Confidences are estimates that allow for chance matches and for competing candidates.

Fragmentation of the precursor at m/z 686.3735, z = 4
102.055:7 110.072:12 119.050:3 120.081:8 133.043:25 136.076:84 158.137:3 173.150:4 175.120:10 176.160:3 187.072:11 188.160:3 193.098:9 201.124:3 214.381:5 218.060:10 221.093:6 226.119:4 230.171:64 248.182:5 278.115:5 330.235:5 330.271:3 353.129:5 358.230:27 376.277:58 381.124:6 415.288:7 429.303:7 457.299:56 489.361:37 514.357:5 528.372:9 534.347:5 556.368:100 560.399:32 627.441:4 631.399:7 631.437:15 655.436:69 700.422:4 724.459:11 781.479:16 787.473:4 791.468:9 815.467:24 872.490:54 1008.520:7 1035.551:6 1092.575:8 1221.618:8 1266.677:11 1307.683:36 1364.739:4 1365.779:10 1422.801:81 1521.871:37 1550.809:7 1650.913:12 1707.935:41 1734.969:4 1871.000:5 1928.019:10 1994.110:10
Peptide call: (tmt)-QVVVC(cam)GYGEVGK(tmt)GC(cam)C(cam)AALK(tmt)
Chance of being right: 99%
Modified residues: a TMT 6/10/11-plex tag on the N-terminus, carbamidomethylation on C5, a TMT 6/10/11-plex tag on K12, carbamidomethylation on C14, carbamidomethylation on C15 and a TMT 6/10/11-plex tag on K19
Molecular formula: C110[13C]12H203N28[15N]3O33S3
Monoisotopic mass: 2741.4635 Da
Share of listed intensity explained: 84%
Neutral mass: 2741.465 Da
Marked peaks: 102.055: imm. E, 133.043: imm. C(cam), 136.076: imm. Y, 187.072: internal GE, 193.098: internal GY-CO, 218.060: internal C(cam)G, 221.093: internal GY, 230.171: intact tag, 278.115: internal GYG, 330.235: a1, 358.230: b1, 376.277: y1, 381.124: internal C(cam)GY, 415.288: internal GK(tmt), 429.303: a2, 457.299: b2, 489.361: y2, 514.357: internal VGK(tmt), 528.372: a3, 556.368: b3, 560.399: y3, 627.441: a4, 631.437: y4, 655.436: b4, 787.473: a5, 791.468: y5, 815.467: b5, 872.490: b6, 1008.520: y7, 1035.551: b7, 1092.575: b8, 1221.618: b9, 1365.779: y8, 1422.801: y9, 1521.871: y10, 1650.913: y11, 1707.935: y12, 1734.969: b12, 1871.000: y13, 1928.019: y14

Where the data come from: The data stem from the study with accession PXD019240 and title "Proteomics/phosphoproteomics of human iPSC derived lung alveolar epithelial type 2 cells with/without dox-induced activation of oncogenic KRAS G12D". In terms of species, the sample is from Homo sapiens. Sample conditions: strain: iPSC line with NKX2-1 GFP and SFTPC tdTomato reporters; material: iPSC-derived alveolar epithelial type 2 cells; genotype: doxycycline-inducible KRAS G12D in AAVS1; extract: whole proteome; tmt mix: doxycycline vs vehicle. The protease used was trypsin. Acquisition was done on Q Exactive HF-X. Processing: isotope clusters collapsed and converted to charge 1; other peaks left as measured.